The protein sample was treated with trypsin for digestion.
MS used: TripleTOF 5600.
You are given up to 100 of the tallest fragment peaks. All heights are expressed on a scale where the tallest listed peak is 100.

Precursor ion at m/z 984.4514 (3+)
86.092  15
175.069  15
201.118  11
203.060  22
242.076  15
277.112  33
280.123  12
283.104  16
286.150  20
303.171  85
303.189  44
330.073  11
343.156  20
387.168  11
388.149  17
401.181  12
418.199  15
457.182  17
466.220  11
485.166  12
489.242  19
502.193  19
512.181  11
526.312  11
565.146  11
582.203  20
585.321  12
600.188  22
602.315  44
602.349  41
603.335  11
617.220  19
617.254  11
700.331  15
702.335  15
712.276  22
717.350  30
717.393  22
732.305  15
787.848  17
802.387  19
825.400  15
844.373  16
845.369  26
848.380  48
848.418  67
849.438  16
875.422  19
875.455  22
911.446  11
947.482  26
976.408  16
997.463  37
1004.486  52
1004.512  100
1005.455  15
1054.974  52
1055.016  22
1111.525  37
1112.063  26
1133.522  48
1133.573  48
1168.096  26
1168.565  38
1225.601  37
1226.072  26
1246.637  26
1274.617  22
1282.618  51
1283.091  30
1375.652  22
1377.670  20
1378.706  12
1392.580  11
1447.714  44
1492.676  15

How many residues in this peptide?
The peptide is 26 residues long.

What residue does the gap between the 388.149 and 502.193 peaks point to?
The distance between the peaks is 114.044, which fits the residue mass of asparagine (N), 114.043.

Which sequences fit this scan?
DSGQNDLIDEDTRDMLEGVMDIADQR
Certainty: near certain
Other candidates: none found

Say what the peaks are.
a2 (175.069) | b3-H2O (242.076) | y2-NH3 (286.150) | b4 (388.149) | y3-NH3 (401.181) | y3 (418.199) | b5-NH3 (485.166) | y4 (489.242) | b5 (502.193) | b6-NH3 (600.188) | y5 (602.315) | b6 (617.220) | y6-NH3 (700.331) | b7-H2O (712.276) | y6 (717.350) | y7 (848.380) | y15++ (875.422) | y17++ (997.463) | y9 (1004.486) | y18++ (1054.974) | y19++ (1111.525) | y10 (1133.522) | y12 (1377.670) | y13 (1492.676)

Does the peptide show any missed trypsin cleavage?
Missed after R13; count 1.